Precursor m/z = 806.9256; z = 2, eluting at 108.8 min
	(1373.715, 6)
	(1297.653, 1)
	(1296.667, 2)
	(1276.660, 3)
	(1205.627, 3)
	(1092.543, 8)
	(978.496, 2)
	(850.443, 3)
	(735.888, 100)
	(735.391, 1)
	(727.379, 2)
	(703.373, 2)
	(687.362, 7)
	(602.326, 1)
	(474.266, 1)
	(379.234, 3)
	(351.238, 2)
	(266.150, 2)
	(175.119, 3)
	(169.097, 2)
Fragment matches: 175.119: y1 +R; 474.266: y4 +ALD; 602.326: y5 +Q; 703.373: y6 +T; 850.443: y7 +F; 978.496: y8 +Q; 1092.543: y9 +N; 1205.627: y10 +I; 1276.660: y11 +A; 1373.715: y12 +P; 687.362: y12^2+; 735.888: y13^2+ +P; 727.379: y13-17^2+; 169.097: internal-PA; 266.150: internal-PPA; 379.234: internal-PPAI
Leading candidate: [Carbamyl]-VPPAINQFTQALDR
Probability correct: 0.99
Competing matches: none in contention
Modifications: carbamylation on the N-terminus | Monoisotopic mass: 1611.8369 Da | Error: -0.2 ppm | Explained intensity: 96% | Protein: Large ribosomal subunit protein eL8 (RPL7A, P62424) | Protein's organism: Homo sapiens

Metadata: Biological source: Homo sapiens. Sample details: strain: NB4; material: cells; medium: RPMI-1640; method: label-free nanoLC-MS/MS, Q Exactive, Top10 HCD. Digested with trypsin. The data were collected using HCD fragmentation.